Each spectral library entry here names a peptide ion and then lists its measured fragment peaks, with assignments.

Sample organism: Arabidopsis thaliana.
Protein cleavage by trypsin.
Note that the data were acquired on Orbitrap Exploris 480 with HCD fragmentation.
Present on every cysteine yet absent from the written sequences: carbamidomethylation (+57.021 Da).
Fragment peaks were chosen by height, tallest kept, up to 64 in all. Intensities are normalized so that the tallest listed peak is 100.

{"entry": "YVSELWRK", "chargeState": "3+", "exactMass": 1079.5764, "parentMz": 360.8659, "ms2": [[129.016, 9.9], [129.100, 12.1, "y1-H2O"], [131.068, 11.4], [136.074, 100.0, "Y immonium"], [147.021, 11.5], [147.042, 8.3], [159.112, 7.1], [173.090, 6.5], [175.116, 14.4], [185.079, 20.6], [189.085, 14.2], [197.078, 16.4], [198.077, 11.0], [201.031, 7.0], [217.079, 13.5], [220.122, 8.5], [223.059, 34.0], [235.093, 10.0], [235.141, 20.4, "a2"], [241.070, 20.2], [252.117, 7.2], [259.071, 7.4], [262.563, 9.4], [270.188, 7.5], [285.160, 7.5], [289.099, 18.4], [297.116, 8.0], [298.049, 6.1], [299.165, 6.2], [301.686, 11.6, "y4^2"], [303.061, 13.7], [343.012, 63.4], [343.071, 71.0], [344.169, 8.7], [344.972, 10.7], [346.967, 14.3], [358.215, 12.4], [368.199, 6.9], [379.091, 14.0], [386.208, 24.5], [407.248, 8.7], [409.722, 16.5, "y6^2"], [471.774, 17.2], [472.268, 12.2], [487.193, 7.5], [489.288, 23.4, "y3"], [602.370, 22.8, "y4"], [731.411, 9.5, "y5"], [818.445, 19.7, "y6"]]}
Match probability: 0.99